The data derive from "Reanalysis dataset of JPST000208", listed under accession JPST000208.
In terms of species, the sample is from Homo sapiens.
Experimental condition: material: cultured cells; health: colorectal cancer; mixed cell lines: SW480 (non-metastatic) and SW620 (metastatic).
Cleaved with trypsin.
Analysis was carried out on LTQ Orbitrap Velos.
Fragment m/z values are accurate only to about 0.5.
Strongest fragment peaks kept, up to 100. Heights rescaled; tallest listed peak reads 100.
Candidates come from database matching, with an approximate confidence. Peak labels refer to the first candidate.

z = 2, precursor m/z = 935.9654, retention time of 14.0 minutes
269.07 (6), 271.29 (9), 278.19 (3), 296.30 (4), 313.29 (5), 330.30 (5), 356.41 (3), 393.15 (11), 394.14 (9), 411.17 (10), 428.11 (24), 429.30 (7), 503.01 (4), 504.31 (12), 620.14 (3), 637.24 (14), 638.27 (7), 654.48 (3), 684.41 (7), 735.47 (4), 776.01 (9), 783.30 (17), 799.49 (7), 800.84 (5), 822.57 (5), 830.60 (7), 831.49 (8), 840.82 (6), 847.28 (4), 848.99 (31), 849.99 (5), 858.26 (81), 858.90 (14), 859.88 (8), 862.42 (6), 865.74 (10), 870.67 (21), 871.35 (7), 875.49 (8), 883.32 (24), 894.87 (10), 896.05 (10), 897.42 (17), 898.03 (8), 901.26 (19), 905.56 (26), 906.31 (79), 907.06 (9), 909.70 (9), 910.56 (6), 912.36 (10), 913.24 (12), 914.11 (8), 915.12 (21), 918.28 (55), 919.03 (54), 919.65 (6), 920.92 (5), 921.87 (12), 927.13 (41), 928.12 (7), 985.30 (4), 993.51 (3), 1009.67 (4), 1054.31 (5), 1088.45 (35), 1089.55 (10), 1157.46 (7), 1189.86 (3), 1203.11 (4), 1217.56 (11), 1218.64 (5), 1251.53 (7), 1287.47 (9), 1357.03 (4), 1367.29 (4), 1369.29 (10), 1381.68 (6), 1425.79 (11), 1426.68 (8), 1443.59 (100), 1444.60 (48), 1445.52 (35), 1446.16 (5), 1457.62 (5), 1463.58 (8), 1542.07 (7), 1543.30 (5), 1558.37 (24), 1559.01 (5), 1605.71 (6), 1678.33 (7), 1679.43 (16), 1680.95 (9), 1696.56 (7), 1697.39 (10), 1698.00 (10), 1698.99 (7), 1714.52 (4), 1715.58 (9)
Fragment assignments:
- b3-NH3, 411.17
- b3, 428.11
- b3 13C, 429.30
- y4, 504.31
- b5-NH3, 637.24
- b5-NH3 13C, 638.27
- b6, 783.30
- b14²⁺ or y14-H2O²⁺, 848.99
- y14²⁺, 858.26
- precursor-H2O²⁺, 927.13
- y9, 1088.45
- y9 13C, 1089.55
- y10, 1217.56
- y10 13C, 1218.64
- y12, 1443.59
- y12 13C, 1444.60
- b12-NH3, 1463.58
ID: RRDPEEPEKTELSER [very strong]
Mods: none | Formula: C76H127N25O30 | Theoretical neutral mass: 1869.9181 Da | Backbone bonds with an ion: 5 of 14 | Protein's organism: Homo sapiens | Measured neutral mass: 1869.916 Da